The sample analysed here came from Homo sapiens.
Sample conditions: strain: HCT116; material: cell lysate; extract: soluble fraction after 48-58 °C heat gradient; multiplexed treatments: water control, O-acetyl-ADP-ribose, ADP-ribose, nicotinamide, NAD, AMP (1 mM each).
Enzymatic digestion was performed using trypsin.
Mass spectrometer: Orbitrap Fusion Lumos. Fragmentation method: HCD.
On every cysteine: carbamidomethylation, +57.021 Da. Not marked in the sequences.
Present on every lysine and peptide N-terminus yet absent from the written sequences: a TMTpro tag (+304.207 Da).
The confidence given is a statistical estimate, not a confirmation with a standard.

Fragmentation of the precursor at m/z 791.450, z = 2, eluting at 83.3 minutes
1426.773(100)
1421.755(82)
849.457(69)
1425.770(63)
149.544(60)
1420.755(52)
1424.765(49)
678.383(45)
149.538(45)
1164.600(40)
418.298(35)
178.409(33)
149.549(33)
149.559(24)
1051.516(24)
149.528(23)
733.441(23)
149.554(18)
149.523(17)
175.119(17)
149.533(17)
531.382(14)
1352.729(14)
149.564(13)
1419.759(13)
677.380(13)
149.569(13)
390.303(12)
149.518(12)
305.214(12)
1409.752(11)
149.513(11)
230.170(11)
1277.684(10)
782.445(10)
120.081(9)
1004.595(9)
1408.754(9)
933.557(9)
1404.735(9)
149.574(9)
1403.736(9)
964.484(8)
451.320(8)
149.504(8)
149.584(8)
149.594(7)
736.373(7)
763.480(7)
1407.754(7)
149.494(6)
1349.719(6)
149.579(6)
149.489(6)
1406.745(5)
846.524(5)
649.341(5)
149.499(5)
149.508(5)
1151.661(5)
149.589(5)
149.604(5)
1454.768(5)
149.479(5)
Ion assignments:
mz,ion
175.119,y(1)
649.341,y(7)
736.373,y(8)
849.457,y(9)
964.484,y(10)
1051.516,y(11)
1164.600,y(12)
418.298,b(1)
531.382,b(2)
733.441,b(4)
846.524,b(5)
933.557,b(6)
1004.595,b(7)
1151.661,b(8)
390.303,a(1)
782.445,precursor-H2O^2
120.081,immonium F
305.214,tag ion
Ranked matches:
#1 LLSDLSAFGGAAR - 99%
Modified residues: only the fixed ones; Monoisotopic mass: 1580.8847 Da; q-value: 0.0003; Species: Homo sapiens; Residues the ladder does not order: G9-A12